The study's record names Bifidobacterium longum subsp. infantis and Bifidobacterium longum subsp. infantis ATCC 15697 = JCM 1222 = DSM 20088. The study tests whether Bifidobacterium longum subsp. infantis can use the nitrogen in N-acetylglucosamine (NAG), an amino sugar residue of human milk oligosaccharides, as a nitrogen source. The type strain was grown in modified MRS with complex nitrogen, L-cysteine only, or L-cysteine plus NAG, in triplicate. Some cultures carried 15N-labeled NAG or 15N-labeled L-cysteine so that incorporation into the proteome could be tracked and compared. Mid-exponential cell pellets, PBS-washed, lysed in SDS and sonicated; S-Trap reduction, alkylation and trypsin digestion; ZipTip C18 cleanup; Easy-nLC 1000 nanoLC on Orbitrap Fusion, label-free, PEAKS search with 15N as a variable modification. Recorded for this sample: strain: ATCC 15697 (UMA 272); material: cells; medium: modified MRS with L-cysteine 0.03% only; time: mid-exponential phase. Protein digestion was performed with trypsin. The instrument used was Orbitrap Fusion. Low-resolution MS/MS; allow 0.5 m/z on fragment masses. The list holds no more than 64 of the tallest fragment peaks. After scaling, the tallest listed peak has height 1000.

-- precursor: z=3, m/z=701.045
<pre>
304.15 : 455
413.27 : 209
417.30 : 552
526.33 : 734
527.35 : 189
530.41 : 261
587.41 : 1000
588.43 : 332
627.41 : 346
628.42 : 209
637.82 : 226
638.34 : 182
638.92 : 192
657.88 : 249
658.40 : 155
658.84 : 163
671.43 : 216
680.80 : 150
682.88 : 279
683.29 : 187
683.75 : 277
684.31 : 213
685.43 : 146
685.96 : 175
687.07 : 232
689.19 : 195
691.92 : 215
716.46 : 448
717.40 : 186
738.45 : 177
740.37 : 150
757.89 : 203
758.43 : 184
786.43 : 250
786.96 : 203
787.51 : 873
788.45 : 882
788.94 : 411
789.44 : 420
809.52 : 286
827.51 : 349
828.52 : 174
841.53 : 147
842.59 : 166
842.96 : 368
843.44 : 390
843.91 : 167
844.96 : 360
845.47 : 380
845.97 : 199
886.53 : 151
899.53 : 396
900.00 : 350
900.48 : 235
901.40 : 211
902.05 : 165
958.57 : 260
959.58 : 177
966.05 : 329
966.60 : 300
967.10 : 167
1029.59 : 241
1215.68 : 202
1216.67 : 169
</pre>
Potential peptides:
1) GIELLTSLMADAVAEGLLER - very high
Theoretical neutral mass: 2100.1137 Da
Bonds covered: 14 of 19
Protein: Small ribosomal subunit protein uS2 (rpsB, B7GQR8)
Organism: Bifidobacterium longum
Stretches of unproven order: G1-I2, E3-L4, S7-L8, D11-A12, E19-R20
Assigned peaks: 304.15 (y2), 413.27 (b4), 417.30 (y3), 526.33 (b5), 527.35 (b5 13C), 530.41 (y4), 587.41 (y5), 588.43 (y5 13C), 627.41 (b6), 637.82 (y12++), 657.88 (b13++), 716.46 (y6), 717.40 (y6 13C), 757.89 (b15++), 786.43 (b16++), 787.51 (y7), 788.45 (y15++), 809.52 (b8-H2O), 827.51 (b8), 828.52 (b8 13C), 843.44 (b17++), 844.96 (y16++), 886.53 (y8), 899.53 (b18++), 958.57 (b9), 959.58 (b9 13C), 966.05 (y18++), 1029.59 (b10), 1215.68 (b12), 1216.67 (b12 13C)